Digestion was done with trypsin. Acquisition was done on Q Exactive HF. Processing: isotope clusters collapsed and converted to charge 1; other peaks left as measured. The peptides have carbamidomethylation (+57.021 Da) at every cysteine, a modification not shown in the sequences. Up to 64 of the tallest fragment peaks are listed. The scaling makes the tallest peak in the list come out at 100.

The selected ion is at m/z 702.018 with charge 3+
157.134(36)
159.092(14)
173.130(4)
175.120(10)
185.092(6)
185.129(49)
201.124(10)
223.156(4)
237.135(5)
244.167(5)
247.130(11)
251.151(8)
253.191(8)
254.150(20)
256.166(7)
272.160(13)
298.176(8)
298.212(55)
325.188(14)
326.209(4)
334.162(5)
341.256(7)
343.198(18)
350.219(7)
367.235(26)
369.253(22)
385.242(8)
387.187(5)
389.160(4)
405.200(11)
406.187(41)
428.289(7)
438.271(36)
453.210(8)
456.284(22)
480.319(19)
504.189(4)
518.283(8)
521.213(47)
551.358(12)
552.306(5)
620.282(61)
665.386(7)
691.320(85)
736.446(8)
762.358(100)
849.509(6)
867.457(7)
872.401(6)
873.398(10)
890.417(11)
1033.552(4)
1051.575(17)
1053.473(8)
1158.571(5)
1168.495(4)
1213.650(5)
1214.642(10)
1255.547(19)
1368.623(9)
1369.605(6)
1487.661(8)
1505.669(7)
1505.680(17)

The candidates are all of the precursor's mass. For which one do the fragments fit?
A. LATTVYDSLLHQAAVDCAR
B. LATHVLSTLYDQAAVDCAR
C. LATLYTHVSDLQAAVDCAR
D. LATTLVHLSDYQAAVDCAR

Choice D, LATTLVHLSDYQAAVDCAR.

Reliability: firm, 99%
What each peak is:
157.134  a2
173.130  int. LS-CO
175.120  y1
185.129  b2
201.124  int. LS
223.156  int. HL-CO
237.135  int. VH
251.151  int. HL
350.219  int. LVH
389.160  y3-NH3
406.187  y3
453.210  int. HLSD
504.189  y4-NH3
521.213  y4
620.282  y5
691.320  y6
762.358  y7
872.401  y8-H2O
873.398  y8-NH3
890.417  y8
1051.575  b10
1053.473  y9
1168.495  y10
1214.642  b11
1255.547  y11
1368.623  y12
1487.661  y13-H2O
1505.680  y13